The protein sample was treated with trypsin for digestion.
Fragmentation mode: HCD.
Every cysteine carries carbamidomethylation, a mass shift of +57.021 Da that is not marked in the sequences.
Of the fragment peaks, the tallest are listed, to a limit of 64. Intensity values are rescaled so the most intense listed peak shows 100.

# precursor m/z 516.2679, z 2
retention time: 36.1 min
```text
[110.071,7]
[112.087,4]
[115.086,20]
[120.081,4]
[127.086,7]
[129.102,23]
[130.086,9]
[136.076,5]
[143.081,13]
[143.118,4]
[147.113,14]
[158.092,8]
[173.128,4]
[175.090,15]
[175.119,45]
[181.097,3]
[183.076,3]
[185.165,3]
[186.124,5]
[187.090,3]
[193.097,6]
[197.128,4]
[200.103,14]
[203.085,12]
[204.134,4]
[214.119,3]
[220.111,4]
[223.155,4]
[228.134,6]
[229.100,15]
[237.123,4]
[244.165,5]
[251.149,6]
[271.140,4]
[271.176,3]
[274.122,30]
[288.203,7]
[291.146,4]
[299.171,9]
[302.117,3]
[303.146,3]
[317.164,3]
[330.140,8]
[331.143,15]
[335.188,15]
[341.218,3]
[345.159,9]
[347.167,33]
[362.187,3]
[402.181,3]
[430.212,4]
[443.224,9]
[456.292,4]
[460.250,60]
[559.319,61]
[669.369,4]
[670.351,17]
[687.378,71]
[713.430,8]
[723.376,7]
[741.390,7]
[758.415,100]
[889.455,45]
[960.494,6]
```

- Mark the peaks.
  y1 +R at 175.119 | y3 +GD at 347.167 | y4 +I at 460.250 | y5 +V at 559.319 | y6 +Q at 687.378 | y7 +A at 758.415 | y8 +M at 889.455 | y9 +A at 960.494 | b2 +AA at 143.081 | b3 +M at 274.122 | b4 +A at 345.159 | y1-17 at 158.092 | y3-17 at 330.140 | y4-17 at 443.224 | y6-18 at 669.369 | y6-17 at 670.351 | y6-18^2 at 335.188 | y7-17 at 741.390 | a2 at 115.086 | a4 at 317.164 | int AM-28 at 175.090 | int AQ at 200.103 | int AM at 203.085 | int QV at 228.134 | int AQV at 299.171 | int MAQ at 331.143 | int QVI at 341.218 | int AMAQ at 402.181 | int MAQV at 430.212 | immonium R-17 at 112.087

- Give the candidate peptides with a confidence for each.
  AAMAQVIGDR
P(correct): 0.99

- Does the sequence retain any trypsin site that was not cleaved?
  No missed sites.

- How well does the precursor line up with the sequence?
  Error in ppm: -1.7 (calculated m/z 516.2688).

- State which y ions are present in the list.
  y1, y3, y4, y5, y6, y7, y8 and y9.